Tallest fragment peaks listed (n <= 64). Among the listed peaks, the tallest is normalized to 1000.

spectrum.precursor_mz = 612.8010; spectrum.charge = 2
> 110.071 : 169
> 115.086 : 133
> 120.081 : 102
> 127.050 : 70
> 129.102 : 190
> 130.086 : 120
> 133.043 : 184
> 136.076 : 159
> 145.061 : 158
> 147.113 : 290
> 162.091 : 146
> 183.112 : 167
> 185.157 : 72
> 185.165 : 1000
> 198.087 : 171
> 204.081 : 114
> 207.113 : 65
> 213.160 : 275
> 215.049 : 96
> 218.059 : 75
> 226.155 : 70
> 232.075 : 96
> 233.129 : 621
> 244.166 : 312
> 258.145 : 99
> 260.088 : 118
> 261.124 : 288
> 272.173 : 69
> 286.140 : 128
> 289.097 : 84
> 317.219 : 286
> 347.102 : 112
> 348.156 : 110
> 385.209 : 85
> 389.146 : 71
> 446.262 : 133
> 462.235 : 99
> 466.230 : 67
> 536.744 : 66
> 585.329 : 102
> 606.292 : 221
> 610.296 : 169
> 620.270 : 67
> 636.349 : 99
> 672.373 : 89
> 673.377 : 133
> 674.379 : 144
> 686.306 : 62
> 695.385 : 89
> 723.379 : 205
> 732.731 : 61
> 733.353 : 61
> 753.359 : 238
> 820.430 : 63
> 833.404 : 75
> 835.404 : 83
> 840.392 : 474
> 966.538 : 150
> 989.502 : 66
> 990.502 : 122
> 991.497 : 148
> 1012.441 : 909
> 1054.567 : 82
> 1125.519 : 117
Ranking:
1. VLD(cam)SFC(cam)EGLK - 0.90
Modified residues: carbamidomethylation on D3 and carbamidomethylation on C6; Precursor error: +1.5 ppm; Bond coverage: 8 of 9; From protein: Hemoglobin fetal subunit beta (P02081); Protein positions: 66-75; Organism: Bos taurus; Observed mass: 1223.587 Da; Residues whose order the peaks leave open: G8-L9
Fragment annotation:
ion	m/z
imm F	120.081
y1-H2O	129.102
y1-NH3	130.086
imm C(cam)	133.043
y1	147.113
a2	185.165
b2	213.160
y3	317.219
internal-C(cam)EG	347.102
b3	385.209
y4	446.262
y5	606.292
y6	753.359
y7	840.392
y8	1012.441
y9	1125.519

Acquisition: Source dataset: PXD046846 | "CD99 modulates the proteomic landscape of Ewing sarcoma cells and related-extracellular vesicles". The sample was sourced from Homo sapiens. Vesicles precipitated from 24 h conditioned medium (vesicle-depleted serum) with ExoQuick-TC, desalted, RIPA lysis, acetone precipitation, reduction/alkylation, trypsin digestion; C18 UHPLC, Q Exactive Plus, positive mode, data-dependent top 10 HCD, label-free MaxQuant quantification. The sample: strain: TC-71; material: extracellular vesicles from cell culture medium; health: Ewing sarcoma; medium: IMDM with 10% vesicle-depleted fetal bovine serum; time: 24 h conditioning; extract: RIPA lysate, tryptic digest. The peptides result from digestion with trypsin.